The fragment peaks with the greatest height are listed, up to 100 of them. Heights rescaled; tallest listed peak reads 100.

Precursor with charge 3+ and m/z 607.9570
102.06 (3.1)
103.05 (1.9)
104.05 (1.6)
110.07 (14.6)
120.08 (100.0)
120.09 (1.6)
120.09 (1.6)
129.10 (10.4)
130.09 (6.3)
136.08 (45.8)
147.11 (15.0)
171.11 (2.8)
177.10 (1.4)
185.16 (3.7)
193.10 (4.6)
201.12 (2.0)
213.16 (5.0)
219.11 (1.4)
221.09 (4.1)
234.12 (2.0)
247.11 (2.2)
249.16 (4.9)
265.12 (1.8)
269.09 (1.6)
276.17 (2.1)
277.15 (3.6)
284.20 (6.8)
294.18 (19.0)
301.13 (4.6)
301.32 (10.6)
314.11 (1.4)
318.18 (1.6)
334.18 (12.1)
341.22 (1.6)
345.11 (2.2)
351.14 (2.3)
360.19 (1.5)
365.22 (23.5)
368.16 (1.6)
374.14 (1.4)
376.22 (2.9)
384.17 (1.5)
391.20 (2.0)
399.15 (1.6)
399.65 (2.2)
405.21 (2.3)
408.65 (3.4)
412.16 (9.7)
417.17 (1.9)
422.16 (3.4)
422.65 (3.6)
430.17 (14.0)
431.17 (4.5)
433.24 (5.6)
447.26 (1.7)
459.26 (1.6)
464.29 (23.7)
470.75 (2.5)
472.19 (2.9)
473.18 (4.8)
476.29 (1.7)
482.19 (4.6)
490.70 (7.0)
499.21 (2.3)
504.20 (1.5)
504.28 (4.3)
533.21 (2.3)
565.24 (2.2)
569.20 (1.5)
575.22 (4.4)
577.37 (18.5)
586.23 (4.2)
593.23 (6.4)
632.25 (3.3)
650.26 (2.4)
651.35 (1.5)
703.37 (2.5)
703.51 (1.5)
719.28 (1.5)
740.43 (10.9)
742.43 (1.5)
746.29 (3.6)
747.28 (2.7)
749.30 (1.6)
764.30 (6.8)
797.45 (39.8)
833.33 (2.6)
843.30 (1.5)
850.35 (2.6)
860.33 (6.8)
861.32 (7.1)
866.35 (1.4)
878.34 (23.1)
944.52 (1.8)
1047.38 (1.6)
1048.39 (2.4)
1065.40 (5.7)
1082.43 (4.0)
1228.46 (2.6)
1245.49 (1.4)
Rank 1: EYHYGNNFGYIVAFK
Conf.: firm
Mods: none
Formula: C88H116N20O23
Calculated mass: 1820.8522 Da
Precursor mass error: -1.7 ppm
Share of listed intensity explained: 81%
Backbone bonds with an ion: 12 of 14
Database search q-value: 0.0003
Organism: Mus musculus
Explained peaks:
102.06 → a1
110.07 → immonium H
120.08 → immonium F
129.10 → y1-18
130.09 → y1-17
136.08 → immonium Y
147.11 → y1
171.11 → int. VA
185.16 → int. IV-28
193.10 → int. YG-28
213.16 → int. IV
219.11 → int. AF
221.09 → int. YG
265.12 → a2
276.17 → y2-18
277.15 → y2-17
284.20 → int. IVA
294.18 → y2
301.13 → int. YH
318.18 → int. VAF
334.18 → int. GYI
365.22 → y3
368.16 → int. FGY
374.14 → b6-17(2+)
376.22 → int. YIV
412.16 → b3-18
430.17 → b3
433.24 → int. GYIV
447.26 → y4-17
464.29 → y4
472.19 → int. HYGN
504.20 → b8-18(2+)
533.21 → b9-17(2+)
565.24 → a4
575.22 → b4-18
577.37 → y5
593.23 → b4
632.25 → b5-18
650.26 → b5
740.43 → y6
746.29 → b6-18
764.30 → b6
797.45 → y7
850.35 → a7
860.33 → b7-18
861.32 → b7-18 isotope
878.34 → b7
944.52 → y8
1065.40 → b9-17
1082.43 → b9
1228.46 → b10-17
1245.49 → b10

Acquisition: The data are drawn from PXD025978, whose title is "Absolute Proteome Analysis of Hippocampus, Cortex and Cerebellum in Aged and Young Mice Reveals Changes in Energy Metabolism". Origin (species): Mus musculus. Sample details: strain: C57BL/10J; extract: SDS lysate, MED FASP LysC and trypsin digest. The protease here was trypsin. For these measurements the instrument was Q Exactive HF and fragmentation was done by HCD.